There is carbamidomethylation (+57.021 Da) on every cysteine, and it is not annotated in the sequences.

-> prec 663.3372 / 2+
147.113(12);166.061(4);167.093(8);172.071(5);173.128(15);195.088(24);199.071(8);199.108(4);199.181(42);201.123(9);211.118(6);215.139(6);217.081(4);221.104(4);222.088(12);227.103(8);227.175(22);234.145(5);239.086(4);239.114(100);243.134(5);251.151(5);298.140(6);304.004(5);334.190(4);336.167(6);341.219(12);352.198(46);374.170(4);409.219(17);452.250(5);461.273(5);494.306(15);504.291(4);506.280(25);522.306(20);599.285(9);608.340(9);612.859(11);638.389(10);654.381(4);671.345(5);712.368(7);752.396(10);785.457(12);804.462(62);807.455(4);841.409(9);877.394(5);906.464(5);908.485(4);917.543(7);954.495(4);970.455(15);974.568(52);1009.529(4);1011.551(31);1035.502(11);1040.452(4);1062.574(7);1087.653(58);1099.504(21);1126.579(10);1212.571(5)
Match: LLEEEIM(+15.99)AFSK
Confidence: 99%
Modified residues: oxidation on M7 | Formula: C59H96N12O20S | Calculated mass: 1324.6585 Da | Mass error: +1.0 ppm | Intensity explained: 19% | Protein match: Septin-10 (SEPTIN10, Q2KJB1) | Organism: Bos taurus | Measured neutral mass: 1324.660 Da | Order not shown by the fragments: A8-F9
Annotated peaks:
147.113(12) = y1;166.061(4) = ?;167.093(8) = ?;172.071(5) = ?;173.128(15) = ?;195.088(24) = ?;199.071(8) = ?;199.108(4) = ?;199.181(42) = a2;201.123(9) = ?;211.118(6) = ?;215.139(6) = ?;217.081(4) = ?;221.104(4) = ?;222.088(12) = ?;227.103(8) = ?;227.175(22) = b2;234.145(5) = y2;239.086(4) = ?;239.114(100) = ?;243.134(5) = ?;251.151(5) = ?;298.140(6) = ?;304.004(5) = ?;334.190(4) = ?;336.167(6) = ?;341.219(12) = ?;352.198(46) = ?;374.170(4) = ?;409.219(17) = ?;452.250(5) = y4;461.273(5) = ?;494.306(15) = ?;504.291(4) = ?;506.280(25) = ?;522.306(20) = ?;599.285(9) = y5;608.340(9) = ?;612.859(11) = ?;638.389(10) = ?;654.381(4) = ?;671.345(5) = ?;712.368(7) = y6;752.396(10) = ?;785.457(12) = ?;804.462(62) = ?;807.455(4) = ?;841.409(9) = y7;877.394(5) = ?;906.464(5) = ?;908.485(4) = ?;917.543(7) = ?;954.495(4) = ?;970.455(15) = y8;974.568(52) = ?;1009.529(4) = ?;1011.551(31) = ?;1035.502(11) = y9-CH4SO;1040.452(4) = ?;1062.574(7) = ?;1087.653(58) = ?;1099.504(21) = y9;1126.579(10) = ?;1212.571(5) = y10
Further peaks fit a co-eluting peptide: ESVPEFPLSPPK, 2+, precursor 663.85. Ions: b2 217.081, y3 341.219, y6 638.389, y7 785.457, y9 1011.551

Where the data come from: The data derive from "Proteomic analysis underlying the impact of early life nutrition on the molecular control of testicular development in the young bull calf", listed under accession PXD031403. The biological source of the sample is Bos taurus. Conditions of this sample: material: testes parenchyma. The proteins had been digested by trypsin. Which instrument and fragmentation? Q Exactive and HCD.